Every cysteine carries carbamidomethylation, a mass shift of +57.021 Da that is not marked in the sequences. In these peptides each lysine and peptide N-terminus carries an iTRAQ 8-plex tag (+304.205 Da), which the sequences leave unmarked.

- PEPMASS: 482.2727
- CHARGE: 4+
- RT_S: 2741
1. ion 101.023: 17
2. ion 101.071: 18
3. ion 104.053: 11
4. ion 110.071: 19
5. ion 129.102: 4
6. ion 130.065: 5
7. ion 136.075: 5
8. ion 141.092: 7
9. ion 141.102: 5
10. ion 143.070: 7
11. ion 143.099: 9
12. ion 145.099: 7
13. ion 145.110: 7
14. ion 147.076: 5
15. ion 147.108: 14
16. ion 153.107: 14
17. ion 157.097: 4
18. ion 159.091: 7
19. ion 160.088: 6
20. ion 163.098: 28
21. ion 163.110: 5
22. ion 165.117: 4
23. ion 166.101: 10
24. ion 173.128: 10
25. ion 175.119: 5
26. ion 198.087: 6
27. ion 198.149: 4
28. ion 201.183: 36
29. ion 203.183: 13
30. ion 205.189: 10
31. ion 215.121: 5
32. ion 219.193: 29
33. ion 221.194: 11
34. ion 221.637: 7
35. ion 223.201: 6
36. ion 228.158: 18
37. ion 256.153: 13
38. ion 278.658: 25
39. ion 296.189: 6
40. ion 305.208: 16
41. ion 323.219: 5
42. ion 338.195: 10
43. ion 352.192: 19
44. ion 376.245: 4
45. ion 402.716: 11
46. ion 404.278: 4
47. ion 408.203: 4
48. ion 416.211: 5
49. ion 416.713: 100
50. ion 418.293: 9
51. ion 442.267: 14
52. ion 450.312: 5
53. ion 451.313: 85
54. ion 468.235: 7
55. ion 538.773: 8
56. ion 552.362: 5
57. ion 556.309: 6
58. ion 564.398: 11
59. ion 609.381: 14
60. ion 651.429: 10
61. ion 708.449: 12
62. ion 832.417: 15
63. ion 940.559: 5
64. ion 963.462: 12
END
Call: HNFEMLAQSLK
Assignment confidence: secure
Next best: -
Modified residues: only the fixed ones | Calculated mass: 1925.0654 Da | Mass error: -1.9 ppm | Intensity explained: 46% | Bond coverage: 9 of 10 | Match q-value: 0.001 | Order not fixed by the main ion series: A7-Q8
Interpreted peaks: Q immonium = 101.071, M immonium = 104.053, H immonium = 110.071, b1++ = 221.637, b2++ = 278.658, cleaved tag = 305.208, b3++ = 352.192, b4-NH3++ = 408.203, b4++ = 416.713, b1+ = 442.267, y1+ = 451.313, b6++ = 538.773, b2+ = 556.309, y2+ = 564.398, y3+ = 651.429, b4+ = 832.417, b5+ = 963.462

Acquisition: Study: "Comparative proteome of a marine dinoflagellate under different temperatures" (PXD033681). This sample is of Prorocentrum donghaiense origin. Conditions of this sample: material: cells; medium: K medium in filtered seawater (30 psu); itraq mix: 19, 22, 25 and 28 °C, two biological replicates each. The digestion used trypsin. Instrument: Q Exactive; fragmentation: HCD.